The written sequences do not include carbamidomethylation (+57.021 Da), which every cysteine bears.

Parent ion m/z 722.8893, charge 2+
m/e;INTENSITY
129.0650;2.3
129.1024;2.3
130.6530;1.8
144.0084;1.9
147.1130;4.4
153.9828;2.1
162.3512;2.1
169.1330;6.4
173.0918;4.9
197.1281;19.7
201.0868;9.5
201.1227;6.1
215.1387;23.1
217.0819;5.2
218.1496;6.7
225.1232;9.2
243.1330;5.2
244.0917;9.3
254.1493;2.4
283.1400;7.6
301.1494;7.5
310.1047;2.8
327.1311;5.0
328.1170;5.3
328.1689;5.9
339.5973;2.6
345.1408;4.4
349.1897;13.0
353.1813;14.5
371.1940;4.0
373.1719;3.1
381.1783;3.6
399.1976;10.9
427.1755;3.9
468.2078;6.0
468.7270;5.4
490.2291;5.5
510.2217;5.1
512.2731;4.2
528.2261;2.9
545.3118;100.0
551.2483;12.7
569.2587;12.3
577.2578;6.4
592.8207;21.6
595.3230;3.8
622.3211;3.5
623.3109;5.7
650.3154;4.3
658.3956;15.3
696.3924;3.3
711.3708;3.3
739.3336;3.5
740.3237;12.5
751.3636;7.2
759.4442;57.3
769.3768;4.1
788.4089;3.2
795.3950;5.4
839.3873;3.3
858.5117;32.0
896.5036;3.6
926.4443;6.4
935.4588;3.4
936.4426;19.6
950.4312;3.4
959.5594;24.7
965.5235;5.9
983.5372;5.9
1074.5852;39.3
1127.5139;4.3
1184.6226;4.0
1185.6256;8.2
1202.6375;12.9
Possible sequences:
1. EIQDTVTIPVMAK	99%
Modified residues: none
Molecular formula: C63H109N15O21S
Monoisotopic mass: 1443.7643 Da
Precursor mass error: -0.2 ppm
Matched intensity: 67%
Protein match: Pyridoxal 5'-phosphate synthase subunit PdxS (pdxS, A0A0D8FYU8)
Position in protein: 71-83
Taxon: Ferrimicrobium acidiphilum
Precursor neutral mass: 1443.764 Da
Peak annotations: 545.3118: y5; 759.4442: y7; 1074.5852: y10; 858.5117: y8; 959.5594: y9; 215.1387: a2; 592.8207: y11-H2O²⁺; 197.1281: internal PV; 658.3956: y6; 353.1813: b3-H2O; 349.1897: y3; 1202.6375: y11; 569.2587: b5-H2O; 244.0917: internal QD; 225.1232: b2-H2O; 1185.6256: y11-NH3; 218.1496: y2; 169.1330: internal PV-CO; 201.1227: y2-NH3; 468.2078: b4-H2O; 328.1689: internal PVM; 217.0819: internal DT; 243.1330: b2; 327.1311: internal QDT-H2O; 345.1408: internal QDT; 147.1130: y1; 769.3768: b7-H2O; 371.1940: b3; 129.1024: y1-H2O

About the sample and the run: Organism of origin: Ferrimicrobium acidiphilum DSM 19497. Sample details: strain: DSM 19497; material: cells. Peptides were generated by digestion with trypsin. Measured on Orbitrap Fusion (HCD).